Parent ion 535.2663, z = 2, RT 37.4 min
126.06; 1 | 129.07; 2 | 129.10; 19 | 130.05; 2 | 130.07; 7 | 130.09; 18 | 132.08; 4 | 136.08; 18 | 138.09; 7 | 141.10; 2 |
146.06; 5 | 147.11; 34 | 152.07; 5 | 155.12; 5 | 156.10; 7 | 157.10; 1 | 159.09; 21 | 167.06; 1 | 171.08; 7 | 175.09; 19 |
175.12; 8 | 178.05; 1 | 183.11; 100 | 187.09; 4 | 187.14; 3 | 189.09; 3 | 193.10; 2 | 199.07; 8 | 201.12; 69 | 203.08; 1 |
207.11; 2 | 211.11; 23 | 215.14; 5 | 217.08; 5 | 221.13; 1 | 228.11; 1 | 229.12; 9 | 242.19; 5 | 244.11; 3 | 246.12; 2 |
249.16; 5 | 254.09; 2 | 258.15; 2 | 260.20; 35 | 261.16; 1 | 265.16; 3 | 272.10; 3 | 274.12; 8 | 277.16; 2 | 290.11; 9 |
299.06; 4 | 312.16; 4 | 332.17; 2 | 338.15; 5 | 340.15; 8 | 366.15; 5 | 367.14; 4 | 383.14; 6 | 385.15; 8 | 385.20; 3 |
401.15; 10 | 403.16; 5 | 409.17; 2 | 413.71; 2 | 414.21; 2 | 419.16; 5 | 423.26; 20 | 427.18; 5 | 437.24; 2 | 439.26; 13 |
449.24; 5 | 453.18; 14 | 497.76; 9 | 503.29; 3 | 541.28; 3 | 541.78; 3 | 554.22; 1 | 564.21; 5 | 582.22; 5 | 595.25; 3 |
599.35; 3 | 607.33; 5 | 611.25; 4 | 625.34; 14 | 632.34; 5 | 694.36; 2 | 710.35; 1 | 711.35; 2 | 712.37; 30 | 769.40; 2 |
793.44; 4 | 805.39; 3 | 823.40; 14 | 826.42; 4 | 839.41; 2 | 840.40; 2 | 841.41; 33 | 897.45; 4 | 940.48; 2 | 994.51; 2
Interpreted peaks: 147.11 -> y1 +K; 260.20 -> y2 +L; 423.26 -> y3 +Y; 625.34 -> y4 +W(ox); 712.37 -> y5 +S; 841.41 -> y6 +E; 940.48 -> y7 +V; 229.12 -> b2 +EV; 129.10 -> y1-H2O; 130.09 -> y1-NH3; 242.19 -> y2-H2O; 607.33 -> y4-H2O; 694.36 -> y5-H2O; 823.40 -> y6-H2O; 211.11 -> b2-H2O; 340.15 -> b3-H2O; 427.18 -> b4-H2O; 201.12 -> a2; 189.09 -> internal ES-CO; 199.07 -> internal ES-H2O; 217.08 -> internal ES; 249.16 -> internal YL-CO; 272.10 -> internal SW(ox)-H2O; 277.16 -> internal YL; 290.11 -> internal SW(ox); 338.15 -> internal W(ox)Y-CO; 366.15 -> internal W(ox)Y; 401.15 -> internal ESW(ox)-H2O; 419.16 -> internal ESW(ox); 453.18 -> internal SW(ox)Y; 582.22 -> internal ESW(ox)Y; 136.08 -> imm. Y; 159.09 -> imm. W
Best hit: EVESW(ox)YLK
Confidence: 75%
Next best: n/a

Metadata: Sample organism: Homo sapiens. Sample conditions: material: lens fiber cells; extract: urea-insoluble fraction; lens region: inner nucleus. Proteolysis was carried out with trypsin. Instrument: Q Exactive, HCD.